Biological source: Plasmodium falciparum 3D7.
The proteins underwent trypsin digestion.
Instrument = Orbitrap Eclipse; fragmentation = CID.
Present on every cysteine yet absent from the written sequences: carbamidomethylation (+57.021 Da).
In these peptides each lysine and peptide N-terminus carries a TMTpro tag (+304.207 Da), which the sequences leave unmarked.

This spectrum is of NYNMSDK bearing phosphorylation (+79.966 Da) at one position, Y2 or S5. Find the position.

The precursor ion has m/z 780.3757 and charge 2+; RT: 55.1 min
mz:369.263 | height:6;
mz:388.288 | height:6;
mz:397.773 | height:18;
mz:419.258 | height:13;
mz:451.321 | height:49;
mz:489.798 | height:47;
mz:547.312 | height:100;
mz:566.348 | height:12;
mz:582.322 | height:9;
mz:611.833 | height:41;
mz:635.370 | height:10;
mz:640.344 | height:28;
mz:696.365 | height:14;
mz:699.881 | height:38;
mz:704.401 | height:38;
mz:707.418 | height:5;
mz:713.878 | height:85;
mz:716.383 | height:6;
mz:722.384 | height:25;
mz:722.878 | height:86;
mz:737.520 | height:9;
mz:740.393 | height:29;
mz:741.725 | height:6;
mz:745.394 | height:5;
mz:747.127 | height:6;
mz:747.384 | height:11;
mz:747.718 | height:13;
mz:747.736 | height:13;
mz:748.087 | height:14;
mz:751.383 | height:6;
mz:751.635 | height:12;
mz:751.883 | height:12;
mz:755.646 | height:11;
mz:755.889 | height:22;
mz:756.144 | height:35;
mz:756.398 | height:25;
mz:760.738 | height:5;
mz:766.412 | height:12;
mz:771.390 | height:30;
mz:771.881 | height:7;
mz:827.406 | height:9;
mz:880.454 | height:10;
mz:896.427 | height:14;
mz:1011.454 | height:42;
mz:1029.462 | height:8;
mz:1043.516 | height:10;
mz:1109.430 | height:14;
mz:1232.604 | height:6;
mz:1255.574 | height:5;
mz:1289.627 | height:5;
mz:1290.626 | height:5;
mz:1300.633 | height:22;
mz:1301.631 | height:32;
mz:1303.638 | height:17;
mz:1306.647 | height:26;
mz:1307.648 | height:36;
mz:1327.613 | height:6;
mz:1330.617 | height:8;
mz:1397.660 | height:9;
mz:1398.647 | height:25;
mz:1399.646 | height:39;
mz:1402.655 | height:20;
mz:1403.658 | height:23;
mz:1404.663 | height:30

The modification is assigned to S5: NYNMS[Phospho]DK. Fits S5, not Y2: b2 at 582.322, b3 at 696.365 and b4 at 827.406.

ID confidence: confident
Peak identities: [(451.321, "y1"), (1011.454, "b6-H3PO4"), (896.427, "b5-H3PO4"), (1109.430, "b6"), (696.365, "b3"), (419.258, "b1"), (566.348, "y2"), (766.412, "y4-H3PO4"), (1043.516, "y6-H3PO4"), (880.454, "y5-H3PO4"), (635.370, "y3-H3PO4"), (827.406, "b4"), (582.322, "b2")]